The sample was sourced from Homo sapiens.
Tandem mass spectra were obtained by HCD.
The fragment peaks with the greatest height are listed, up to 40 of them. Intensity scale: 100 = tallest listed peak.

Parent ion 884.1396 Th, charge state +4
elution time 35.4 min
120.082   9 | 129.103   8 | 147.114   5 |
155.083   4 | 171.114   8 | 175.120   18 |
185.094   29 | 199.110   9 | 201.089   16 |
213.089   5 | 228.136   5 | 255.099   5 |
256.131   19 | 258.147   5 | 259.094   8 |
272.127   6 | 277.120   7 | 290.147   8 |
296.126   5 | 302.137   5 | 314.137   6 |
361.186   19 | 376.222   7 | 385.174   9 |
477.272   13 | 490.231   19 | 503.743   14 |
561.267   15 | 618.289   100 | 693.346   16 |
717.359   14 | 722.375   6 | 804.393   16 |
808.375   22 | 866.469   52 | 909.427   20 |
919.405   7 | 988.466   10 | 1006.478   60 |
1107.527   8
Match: KYQEQHSVMC(cam)KIC(cam)EQFEAETPTDSETTQK picked at isotope +1 (35%) / KYQEQHSVMC(cam)KIC(cam)EQ(deam)FEAETPTDSETTQK (20%) / KYQ(deam)EQHSVMC(cam)KIC(cam)EQFEAETPTDSETTQK (15%) / KYQEQ(deam)HSVMC(cam)KIC(cam)EQFEAETPTDSETTQK (15%)
Protein match: Peroxisomal biogenesis factor 19 (PEX19, P40855) | Residues: 217-245 | Observed mass: 3532.529 Da (M+1 peak)
Peak labels, taking the likeliest candidate:
mz,ion
1006.478,y9
808.375,y7
909.427,y8
693.346,y6
503.743,y9^2
477.272,y4
988.466,y9-H2O
120.082,imm(F)
129.103,y1-H2O
1107.527,y10
376.222,y3
314.137,internal-PTD
296.126,internal-PTD-H2O
258.147,y2-NH3
302.137,internal-AET
147.114,y1